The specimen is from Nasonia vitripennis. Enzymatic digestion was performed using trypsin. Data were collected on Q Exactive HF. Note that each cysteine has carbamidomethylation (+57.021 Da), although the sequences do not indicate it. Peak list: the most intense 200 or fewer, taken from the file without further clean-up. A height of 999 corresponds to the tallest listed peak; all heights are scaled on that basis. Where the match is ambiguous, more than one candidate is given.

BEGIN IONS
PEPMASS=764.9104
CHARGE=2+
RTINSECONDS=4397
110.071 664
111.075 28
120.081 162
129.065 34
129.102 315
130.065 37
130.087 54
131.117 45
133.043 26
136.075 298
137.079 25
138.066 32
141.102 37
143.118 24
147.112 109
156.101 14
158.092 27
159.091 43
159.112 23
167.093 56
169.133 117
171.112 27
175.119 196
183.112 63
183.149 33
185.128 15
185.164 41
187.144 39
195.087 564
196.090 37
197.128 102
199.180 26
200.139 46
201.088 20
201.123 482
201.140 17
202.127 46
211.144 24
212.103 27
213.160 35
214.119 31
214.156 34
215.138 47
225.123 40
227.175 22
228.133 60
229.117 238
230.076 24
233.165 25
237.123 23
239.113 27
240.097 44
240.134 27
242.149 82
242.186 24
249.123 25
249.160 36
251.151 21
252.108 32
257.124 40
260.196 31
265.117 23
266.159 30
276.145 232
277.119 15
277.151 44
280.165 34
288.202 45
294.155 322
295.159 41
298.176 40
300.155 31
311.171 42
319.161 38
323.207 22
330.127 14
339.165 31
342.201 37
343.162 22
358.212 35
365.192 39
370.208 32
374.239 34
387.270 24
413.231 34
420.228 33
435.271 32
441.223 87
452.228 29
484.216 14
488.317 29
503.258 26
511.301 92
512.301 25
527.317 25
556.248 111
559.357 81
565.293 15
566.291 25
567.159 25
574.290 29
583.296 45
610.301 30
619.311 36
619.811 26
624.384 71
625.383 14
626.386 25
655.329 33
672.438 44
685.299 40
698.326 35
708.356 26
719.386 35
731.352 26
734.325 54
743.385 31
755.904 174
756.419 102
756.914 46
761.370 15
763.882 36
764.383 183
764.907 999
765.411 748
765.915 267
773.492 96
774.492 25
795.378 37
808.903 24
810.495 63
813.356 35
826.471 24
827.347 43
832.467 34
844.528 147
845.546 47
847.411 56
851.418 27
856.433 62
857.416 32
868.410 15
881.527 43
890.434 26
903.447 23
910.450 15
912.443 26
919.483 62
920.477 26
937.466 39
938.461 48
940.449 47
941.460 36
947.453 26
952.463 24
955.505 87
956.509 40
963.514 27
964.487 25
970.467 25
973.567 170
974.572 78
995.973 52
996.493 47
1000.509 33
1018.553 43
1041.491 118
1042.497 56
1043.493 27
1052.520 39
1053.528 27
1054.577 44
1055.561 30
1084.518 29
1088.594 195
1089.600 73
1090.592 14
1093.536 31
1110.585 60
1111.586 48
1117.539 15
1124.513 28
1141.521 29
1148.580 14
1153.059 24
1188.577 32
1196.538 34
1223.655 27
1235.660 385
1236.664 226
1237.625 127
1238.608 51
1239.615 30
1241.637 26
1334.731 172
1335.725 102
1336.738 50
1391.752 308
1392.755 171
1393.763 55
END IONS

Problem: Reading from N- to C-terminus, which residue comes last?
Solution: Arginine [R].

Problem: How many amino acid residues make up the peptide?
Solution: 14 residues.

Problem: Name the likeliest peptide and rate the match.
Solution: HGVFDEATIATVLR (prob. 99%)

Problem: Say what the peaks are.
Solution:
ion	m/z
prec^2	764.907
prec^2+i	765.411
imm H	110.071
b2	195.087
int(TV)	201.123
y11	1235.660
b3	294.155
y13	1391.752
prec^2+2i	765.915
b3-H2O	276.145
y11+i	1236.664
y1	175.119
y10	1088.594
prec-H2O^2	755.904
y12	1334.731
y13+i	1392.755
y9	973.567
imm F	120.081
y8	844.528
b10	1041.491
b5	556.248
int(TI-H2O)	197.128
y12+i	1335.725
y7	773.492
b4	441.223
y5	559.357
y9+i	974.572
y10+i	1089.600
int(TV-H2O)	183.112
a2	167.093
b10+i	1042.497
y13+2i	1393.763
y12+2i	1336.738
int(TI)	215.138
int(TV)+i	202.127
y2	288.202
b3-H2O+i	277.151
y6	672.438
b3+i	295.159
int(VL-CO)	185.164
b6	685.299
int(TI-CO)	187.144
b2+i	196.090
int(VL)	213.160
a4	413.231
a3	266.159
y4	488.317
imm H+i	111.075
b10+2i	1043.493
y1-NH3	158.092
b9	970.467
y7+i	774.492
b9-H2O	952.463
y3	387.270
int(EA)	201.088
int(IA)	185.128